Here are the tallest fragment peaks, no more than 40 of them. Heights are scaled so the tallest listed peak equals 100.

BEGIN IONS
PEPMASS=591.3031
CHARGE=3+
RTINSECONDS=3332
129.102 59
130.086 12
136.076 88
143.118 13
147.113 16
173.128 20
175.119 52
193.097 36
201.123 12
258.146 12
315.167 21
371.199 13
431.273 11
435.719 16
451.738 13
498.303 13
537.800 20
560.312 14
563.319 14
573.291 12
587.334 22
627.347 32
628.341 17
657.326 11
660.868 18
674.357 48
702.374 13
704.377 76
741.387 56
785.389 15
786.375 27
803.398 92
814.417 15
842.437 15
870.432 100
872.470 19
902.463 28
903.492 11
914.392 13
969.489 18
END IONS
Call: VRELENEVENEQKR (99%)
Mods: none
Matched intensity: 52%
Cleavages seen: 9 of 13
From protein: Myosin-4 (Myh4, Q5SX39)
Residues: 1823-1836
Taxon: Mus musculus
Observed mass: 1770.887 Da
Stretches of unproven order: V1-L4, Q12-K13
Assignments:
y1	175.119
b6²⁺	371.199
y3	431.273
b7²⁺	435.719
y7²⁺	451.738
b4	498.303
y4	560.312
b5	627.347
y5-NH3	657.326
y5	674.357
b6	741.387
y6-H2O	785.389
y6-NH3	786.375
y6	803.398
a7	842.437
b7	870.432
y7	902.463
b8	969.489

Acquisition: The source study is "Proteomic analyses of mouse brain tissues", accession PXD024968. In terms of species, the sample is from Mus musculus. The digest was prepared with trypsin. Recorded with HCD fragmentation (instrument: Q Exactive HF).